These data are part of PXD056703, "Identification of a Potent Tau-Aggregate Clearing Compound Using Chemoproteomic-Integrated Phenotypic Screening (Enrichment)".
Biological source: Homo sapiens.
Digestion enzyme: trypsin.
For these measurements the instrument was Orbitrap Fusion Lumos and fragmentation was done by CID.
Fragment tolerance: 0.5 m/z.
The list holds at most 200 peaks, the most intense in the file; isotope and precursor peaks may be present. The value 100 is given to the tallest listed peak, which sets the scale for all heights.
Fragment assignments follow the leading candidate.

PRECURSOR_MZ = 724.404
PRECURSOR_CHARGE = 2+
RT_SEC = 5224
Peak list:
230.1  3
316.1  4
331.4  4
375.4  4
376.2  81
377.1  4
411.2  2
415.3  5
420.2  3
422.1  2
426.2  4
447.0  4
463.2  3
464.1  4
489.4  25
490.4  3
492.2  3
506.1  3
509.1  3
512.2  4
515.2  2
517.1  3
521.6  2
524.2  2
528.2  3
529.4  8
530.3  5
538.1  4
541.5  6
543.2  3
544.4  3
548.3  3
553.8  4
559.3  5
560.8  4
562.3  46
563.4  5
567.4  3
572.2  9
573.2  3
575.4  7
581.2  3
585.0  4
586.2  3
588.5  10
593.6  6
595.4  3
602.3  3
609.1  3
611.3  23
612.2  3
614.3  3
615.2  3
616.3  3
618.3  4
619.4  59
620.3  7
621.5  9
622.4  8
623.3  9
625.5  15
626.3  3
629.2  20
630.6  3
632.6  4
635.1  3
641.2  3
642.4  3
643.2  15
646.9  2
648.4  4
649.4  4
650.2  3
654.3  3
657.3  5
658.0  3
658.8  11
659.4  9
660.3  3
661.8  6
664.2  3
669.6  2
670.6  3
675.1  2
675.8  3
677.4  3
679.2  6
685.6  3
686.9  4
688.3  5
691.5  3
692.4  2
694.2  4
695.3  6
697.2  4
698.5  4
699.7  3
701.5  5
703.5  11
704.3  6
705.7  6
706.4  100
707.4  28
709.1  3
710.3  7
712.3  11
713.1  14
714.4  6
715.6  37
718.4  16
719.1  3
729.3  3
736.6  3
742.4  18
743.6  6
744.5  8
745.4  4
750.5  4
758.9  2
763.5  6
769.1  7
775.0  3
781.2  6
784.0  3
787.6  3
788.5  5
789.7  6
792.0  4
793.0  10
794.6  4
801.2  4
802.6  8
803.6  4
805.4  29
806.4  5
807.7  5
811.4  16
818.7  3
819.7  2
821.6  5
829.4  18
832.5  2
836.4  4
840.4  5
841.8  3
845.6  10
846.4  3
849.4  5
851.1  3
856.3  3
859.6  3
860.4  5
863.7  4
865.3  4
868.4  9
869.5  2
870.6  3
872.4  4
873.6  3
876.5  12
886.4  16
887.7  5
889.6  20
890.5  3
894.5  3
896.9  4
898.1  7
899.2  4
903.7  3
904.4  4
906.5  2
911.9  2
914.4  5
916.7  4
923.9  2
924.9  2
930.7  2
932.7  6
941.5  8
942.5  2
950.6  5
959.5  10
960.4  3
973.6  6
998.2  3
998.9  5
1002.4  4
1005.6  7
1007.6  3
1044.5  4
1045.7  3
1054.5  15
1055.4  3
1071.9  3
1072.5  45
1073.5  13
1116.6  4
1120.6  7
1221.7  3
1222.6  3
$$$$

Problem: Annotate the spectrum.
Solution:
376.2 → y1
562.3 → y2
619.4 → y3
706.4 → y4
805.4 → y5
876.5 → y6
1005.6 → y7
1221.7 → y9
611.3 → y9 2+
572.2 → b5
643.2 → b6
742.4 → b7
829.4 → b8
886.4 → b9
1072.5 → b10
658.8 → y10-H2O 2+
811.4 → b8-H2O
868.4 → b9-H2O
1054.5 → b10-H2O
715.6 → parent-H2O 2+
377.1 → y1 M+1
563.4 → y2 M+1
573.2 → b5 M+1
620.3 → y3 M+1
707.4 → y4 M+1
743.6 → b7 M+1
806.4 → y5 M+1
869.5 → b9-H2O M+1
1055.4 → b10-H2O M+1
1073.5 → b10 M+1
1222.6 → y9 M+1

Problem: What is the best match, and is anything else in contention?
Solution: ILTDEAVSGWK(tmt)
Confidence: 99%

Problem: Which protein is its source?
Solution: Ubiquitin carboxyl-terminal hydrolase 9X (USP9X, Q93008), residues 131 to 141.